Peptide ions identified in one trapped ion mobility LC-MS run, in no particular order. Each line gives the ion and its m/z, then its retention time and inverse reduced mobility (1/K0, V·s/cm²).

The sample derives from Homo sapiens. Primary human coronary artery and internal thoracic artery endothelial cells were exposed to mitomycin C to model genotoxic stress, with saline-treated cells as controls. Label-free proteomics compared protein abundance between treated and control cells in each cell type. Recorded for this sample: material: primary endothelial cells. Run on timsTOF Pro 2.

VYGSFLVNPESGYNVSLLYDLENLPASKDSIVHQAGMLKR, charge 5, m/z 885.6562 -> 1/K0 1.055, RT 60.2 min
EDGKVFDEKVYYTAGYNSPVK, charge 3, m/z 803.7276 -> 1/K0 0.941, RT 28.5 min
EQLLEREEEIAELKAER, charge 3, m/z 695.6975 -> 1/K0 0.933, RT 29.9 min
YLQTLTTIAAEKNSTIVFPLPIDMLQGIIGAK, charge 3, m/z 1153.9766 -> 1/K0 1.136, RT 64.0 min
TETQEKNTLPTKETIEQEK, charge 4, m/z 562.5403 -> 1/K0 0.837, RT 12.5 min
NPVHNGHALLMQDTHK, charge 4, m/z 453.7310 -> 1/K0 0.754, RT 10.6 min
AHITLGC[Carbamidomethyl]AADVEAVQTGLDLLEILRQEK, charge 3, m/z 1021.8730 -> 1/K0 1.183, RT 61.9 min
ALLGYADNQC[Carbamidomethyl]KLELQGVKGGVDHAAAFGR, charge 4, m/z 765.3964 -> 1/K0 0.990, RT 36.9 min
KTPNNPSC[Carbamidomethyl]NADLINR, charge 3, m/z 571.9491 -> 1/K0 0.776, RT 13.0 min
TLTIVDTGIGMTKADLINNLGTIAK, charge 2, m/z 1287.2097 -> 1/K0 1.371, RT 57.8 min
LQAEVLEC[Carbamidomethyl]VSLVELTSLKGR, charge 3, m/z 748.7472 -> 1/K0 0.968, RT 56.7 min
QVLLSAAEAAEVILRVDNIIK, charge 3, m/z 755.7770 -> 1/K0 1.031, RT 62.8 min
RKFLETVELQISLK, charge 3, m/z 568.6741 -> 1/K0 0.827, RT 41.7 min
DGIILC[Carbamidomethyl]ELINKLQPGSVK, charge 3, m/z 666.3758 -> 1/K0 0.857, RT 59.9 min
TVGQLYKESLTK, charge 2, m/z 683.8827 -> 1/K0 0.975, RT 17.9 min
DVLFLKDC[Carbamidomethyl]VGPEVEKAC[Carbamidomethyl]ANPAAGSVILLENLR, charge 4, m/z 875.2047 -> 1/K0 1.079, RT 59.1 min
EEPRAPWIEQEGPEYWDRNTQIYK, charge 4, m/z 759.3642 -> 1/K0 0.944, RT 40.5 min
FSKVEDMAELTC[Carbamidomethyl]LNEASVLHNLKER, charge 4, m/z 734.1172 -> 1/K0 0.931, RT 46.4 min
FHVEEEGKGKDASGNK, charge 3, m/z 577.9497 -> 1/K0 0.839, RT 6.6 min
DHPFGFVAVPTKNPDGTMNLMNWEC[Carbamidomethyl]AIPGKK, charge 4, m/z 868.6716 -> 1/K0 1.002, RT 54.0 min
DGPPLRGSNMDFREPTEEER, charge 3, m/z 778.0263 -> 1/K0 0.915, RT 22.8 min
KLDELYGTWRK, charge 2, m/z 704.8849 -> 1/K0 0.978, RT 21.0 min
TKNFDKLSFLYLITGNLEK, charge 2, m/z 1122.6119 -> 1/K0 1.238, RT 59.0 min
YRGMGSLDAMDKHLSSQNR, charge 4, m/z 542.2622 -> 1/K0 0.810, RT 18.5 min
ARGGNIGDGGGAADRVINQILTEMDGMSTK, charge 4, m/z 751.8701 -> 1/K0 0.982, RT 59.5 min
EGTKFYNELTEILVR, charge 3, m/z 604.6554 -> 1/K0 0.805, RT 53.8 min
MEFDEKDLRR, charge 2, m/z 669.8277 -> 1/K0 0.931, RT 15.6 min
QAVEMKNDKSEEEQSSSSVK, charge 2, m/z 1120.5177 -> 1/K0 1.168, RT 7.4 min
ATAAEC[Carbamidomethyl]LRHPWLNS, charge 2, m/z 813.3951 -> 1/K0 1.050, RT 26.1 min
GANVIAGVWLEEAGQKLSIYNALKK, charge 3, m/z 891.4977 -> 1/K0 1.123, RT 58.4 min
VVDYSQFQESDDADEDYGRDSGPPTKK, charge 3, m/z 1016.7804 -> 1/K0 1.072, RT 20.0 min
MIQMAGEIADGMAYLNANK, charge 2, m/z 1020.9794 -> 1/K0 1.290, RT 54.0 min
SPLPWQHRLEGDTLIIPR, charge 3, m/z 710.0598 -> 1/K0 0.915, RT 43.5 min
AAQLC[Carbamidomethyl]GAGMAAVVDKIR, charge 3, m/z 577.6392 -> 1/K0 0.876, RT 37.5 min
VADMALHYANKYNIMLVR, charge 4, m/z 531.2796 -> 1/K0 0.864, RT 40.8 min
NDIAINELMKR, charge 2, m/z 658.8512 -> 1/K0 0.964, RT 29.4 min
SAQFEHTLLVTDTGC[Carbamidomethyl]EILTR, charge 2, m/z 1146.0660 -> 1/K0 1.243, RT 43.2 min
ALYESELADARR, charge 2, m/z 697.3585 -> 1/K0 0.995, RT 18.2 min
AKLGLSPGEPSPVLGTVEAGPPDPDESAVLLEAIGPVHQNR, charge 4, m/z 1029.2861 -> 1/K0 1.107, RT 56.8 min
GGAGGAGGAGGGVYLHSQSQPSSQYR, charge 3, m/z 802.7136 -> 1/K0 0.983, RT 14.4 min
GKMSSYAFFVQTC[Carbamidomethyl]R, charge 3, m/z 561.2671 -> 1/K0 0.847, RT 32.2 min
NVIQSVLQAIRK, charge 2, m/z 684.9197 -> 1/K0 0.975, RT 53.1 min
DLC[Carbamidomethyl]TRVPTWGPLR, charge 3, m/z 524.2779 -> 1/K0 0.775, RT 39.0 min
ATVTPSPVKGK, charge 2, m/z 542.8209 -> 1/K0 0.912, RT 8.3 min
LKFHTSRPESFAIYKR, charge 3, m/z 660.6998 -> 1/K0 0.895, RT 18.7 min
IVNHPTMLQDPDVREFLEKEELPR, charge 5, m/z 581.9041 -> 1/K0 0.889, RT 45.6 min
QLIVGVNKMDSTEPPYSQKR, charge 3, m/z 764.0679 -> 1/K0 0.961, RT 24.5 min
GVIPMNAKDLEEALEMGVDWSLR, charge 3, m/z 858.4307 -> 1/K0 1.095, RT 62.4 min
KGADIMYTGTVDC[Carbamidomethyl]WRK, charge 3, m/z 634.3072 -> 1/K0 0.903, RT 24.7 min
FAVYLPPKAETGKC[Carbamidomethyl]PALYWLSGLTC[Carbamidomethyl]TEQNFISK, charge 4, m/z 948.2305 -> 1/K0 1.153, RT 60.5 min
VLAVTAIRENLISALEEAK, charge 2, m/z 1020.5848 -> 1/K0 1.245, RT 58.8 min